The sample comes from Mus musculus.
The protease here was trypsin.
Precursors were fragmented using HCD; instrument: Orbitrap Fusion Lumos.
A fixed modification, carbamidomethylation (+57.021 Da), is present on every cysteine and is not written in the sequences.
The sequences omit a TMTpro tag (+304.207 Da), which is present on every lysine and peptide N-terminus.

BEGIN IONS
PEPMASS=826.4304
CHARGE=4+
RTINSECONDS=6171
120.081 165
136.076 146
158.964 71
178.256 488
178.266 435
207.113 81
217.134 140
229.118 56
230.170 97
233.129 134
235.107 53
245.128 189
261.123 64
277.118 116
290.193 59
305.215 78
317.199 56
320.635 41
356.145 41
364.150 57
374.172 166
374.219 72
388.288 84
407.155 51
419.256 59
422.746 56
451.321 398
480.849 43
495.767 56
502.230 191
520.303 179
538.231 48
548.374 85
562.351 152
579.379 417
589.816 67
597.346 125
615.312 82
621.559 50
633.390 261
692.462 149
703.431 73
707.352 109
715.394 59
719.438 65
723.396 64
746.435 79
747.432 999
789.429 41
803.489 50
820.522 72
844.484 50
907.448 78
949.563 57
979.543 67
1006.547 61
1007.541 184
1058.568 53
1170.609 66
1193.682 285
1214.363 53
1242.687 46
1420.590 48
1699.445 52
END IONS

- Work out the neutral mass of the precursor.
  3301.692 Da, the result of (m/z minus 1.00728) times 4.

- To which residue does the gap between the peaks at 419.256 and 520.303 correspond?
  Peak-to-peak difference 101.047; matches threonine (T), residue mass 101.048.

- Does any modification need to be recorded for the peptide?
  None.

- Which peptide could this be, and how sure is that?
  * NTLNPYYNESFSFEVPFEQIQK: 99%

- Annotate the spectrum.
  120.08  imm F
136.08  imm Y
207.11  internal SF-CO
217.13  internal PF-CO
229.12  internal EV
233.13  internal PY-CO
235.11  internal SF
245.13  internal PF
261.12  internal PY
277.12  internal FE
290.19  y2++
305.22  intact tag
364.15  internal ESF
374.17  internal PFE
407.16  internal YNE
419.26  b1
451.32  y1
502.23  internal PFEQ
520.30  b2
538.23  internal NPYY
562.35  y2-NH3
579.38  y2
597.35  y7++
615.31  internal PFEQI
633.39  b3
692.46  y3
719.44  a4
747.43  b4
803.49  y4-NH3
820.52  y4
844.48  b5
949.56  y5
1007.54  b6
1170.61  b7
1193.68  y7

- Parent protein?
  Synaptotagmin-1 (Syt1, P46096), residues 333 to 354.

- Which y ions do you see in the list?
  y1, y2, y3, y4, y5 and y7.

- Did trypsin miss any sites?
  There are none.